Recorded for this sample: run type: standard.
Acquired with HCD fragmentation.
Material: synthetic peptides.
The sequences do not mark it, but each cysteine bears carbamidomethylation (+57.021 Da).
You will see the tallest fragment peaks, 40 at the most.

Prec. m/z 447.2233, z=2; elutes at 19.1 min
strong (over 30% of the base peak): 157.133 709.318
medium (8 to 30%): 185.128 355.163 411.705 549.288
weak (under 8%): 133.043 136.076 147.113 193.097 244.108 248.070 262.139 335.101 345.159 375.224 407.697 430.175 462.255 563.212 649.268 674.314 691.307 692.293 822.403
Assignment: AICSSIDK
Confidence: 99%
Other possibilities: none in contention
Calculated mass: 892.4324 Da
Precursor mass error: -0.4 ppm
Matched intensity: 93%
Bond coverage: 7 of 7
Peak labels: 133.043 is immonium C(cam), 147.113 is y(1), 157.133 is a(2), 185.128 is b(2), 248.070 is int. CS, 262.139 is y(2), 335.101 is int. CSS, 345.159 is b(3), 355.163 is y(6) 2+, 375.224 is y(3), 411.705 is y(7) 2+, 462.255 is y(4), 549.288 is y(5), 691.307 is y(6)-H2O, 692.293 is y(6)-NH3, 709.318 is y(6), 822.403 is y(7)